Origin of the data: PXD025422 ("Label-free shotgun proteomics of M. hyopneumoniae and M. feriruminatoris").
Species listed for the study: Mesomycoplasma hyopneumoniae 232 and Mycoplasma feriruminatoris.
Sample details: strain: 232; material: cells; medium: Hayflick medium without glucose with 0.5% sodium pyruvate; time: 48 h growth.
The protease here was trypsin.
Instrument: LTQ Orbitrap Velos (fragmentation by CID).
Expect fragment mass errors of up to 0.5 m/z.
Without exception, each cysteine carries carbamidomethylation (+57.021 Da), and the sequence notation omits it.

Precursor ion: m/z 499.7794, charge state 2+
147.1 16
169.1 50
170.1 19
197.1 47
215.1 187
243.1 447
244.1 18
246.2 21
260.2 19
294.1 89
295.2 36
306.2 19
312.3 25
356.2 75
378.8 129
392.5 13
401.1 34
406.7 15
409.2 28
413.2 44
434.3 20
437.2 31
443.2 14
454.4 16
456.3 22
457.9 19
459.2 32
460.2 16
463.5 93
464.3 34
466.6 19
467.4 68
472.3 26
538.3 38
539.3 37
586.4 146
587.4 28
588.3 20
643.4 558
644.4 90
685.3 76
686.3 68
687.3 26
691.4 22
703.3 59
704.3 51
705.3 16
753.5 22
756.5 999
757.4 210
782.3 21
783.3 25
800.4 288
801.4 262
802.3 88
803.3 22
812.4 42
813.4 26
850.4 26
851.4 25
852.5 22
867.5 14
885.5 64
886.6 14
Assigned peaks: 147.1 y1, 215.1 a2, 243.1 b2, 246.2 y2, 294.1 y5(2+), 356.2 b3, 378.8 y7(2+), 413.2 b4, 472.3 y4-17, 586.4 y5, 587.4 y5+i, 643.4 y6, 644.4 y6+i, 753.5 b7, 756.5 y7, 757.4 y7+i, 852.5 b8, 885.5 y8, 886.6 y8+i
Match: IEIGPNEVK
Conf.: very strong, 99%
Not ruled out: -
Modified residues: none
Elemental formula: C44H75N11O15
Precursor error: -0.2 ppm
Explained intensity: 62%
Backbone bonds with an ion: 6 of 8
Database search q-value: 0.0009
Observed mass: 997.544 Da
Order not shown by the fragments: P5-E7